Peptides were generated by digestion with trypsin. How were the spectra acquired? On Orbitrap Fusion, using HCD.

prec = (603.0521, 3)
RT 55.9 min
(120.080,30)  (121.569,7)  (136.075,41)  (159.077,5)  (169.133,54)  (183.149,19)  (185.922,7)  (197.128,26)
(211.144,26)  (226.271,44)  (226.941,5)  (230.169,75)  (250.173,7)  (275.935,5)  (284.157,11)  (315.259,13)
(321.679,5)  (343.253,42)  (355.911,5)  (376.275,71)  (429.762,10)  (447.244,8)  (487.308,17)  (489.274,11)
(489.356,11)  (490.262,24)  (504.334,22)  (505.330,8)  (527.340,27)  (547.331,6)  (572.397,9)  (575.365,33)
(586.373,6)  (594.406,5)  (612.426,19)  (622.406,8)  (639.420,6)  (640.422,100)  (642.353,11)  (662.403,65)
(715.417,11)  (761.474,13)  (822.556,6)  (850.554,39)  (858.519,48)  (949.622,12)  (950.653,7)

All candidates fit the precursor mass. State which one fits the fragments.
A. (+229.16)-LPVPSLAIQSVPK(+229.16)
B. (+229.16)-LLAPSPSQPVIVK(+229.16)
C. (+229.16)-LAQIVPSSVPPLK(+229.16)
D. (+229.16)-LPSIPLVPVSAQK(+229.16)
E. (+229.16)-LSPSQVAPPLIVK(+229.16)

(+229.16)-LPSIPLVPVSAQK(+229.16), choice D.

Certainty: firm
Matched peaks:
* 376.275 = y1
* 504.334 = y2
* 575.365 = y3
* 662.403 = y4
* 761.474 = y5
* 858.519 = y6
* 429.762 = y6++
* 343.253 = b1
* 527.340 = b3
* 640.422 = b4
* 850.554 = b6
* 949.622 = b7
* 487.308 = y2-NH3
* 622.406 = b4-H2O
* 315.259 = a1
* 612.426 = a4
* 159.077 = int. SA
* 169.133 = int. VP-CO
* 183.149 = int. IP-CO
* 197.128 = int. VP
* 211.144 = int. IP
* 284.157 = int. PVS
* 230.169 = whole tag